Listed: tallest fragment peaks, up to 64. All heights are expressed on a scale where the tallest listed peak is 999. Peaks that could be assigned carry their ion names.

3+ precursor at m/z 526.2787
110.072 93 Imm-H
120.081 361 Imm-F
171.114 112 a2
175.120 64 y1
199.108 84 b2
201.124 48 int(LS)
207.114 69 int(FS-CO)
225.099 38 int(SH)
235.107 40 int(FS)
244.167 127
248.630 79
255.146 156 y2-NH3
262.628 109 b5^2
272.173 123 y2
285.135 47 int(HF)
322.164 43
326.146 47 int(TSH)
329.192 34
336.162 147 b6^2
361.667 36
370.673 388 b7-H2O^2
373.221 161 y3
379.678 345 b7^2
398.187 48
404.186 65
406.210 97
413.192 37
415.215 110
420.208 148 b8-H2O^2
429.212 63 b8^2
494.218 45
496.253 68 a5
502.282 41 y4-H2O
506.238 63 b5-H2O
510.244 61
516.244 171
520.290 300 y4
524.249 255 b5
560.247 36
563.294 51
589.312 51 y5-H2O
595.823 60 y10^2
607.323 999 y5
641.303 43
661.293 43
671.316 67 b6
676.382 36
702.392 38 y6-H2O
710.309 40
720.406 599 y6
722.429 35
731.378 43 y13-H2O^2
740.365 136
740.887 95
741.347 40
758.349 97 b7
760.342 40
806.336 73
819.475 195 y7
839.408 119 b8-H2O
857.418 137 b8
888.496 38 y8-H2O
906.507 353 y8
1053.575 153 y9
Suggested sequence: PTTSHFSVLSFTPR
Conf.: confident
Mods: none; Calculated monoisotopic mass: 1575.8045 Da; Matched intensity: 80%; Protein: Sialic acid-binding Ig-like lectin 10 (SIGLEC10, Q96LC7); Protein's organism: Homo sapiens; Measured neutral mass: 1575.814 Da

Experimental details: The specimen is from Homo sapiens. Enzymatic digestion was performed using trypsin. Dissociation method: HCD.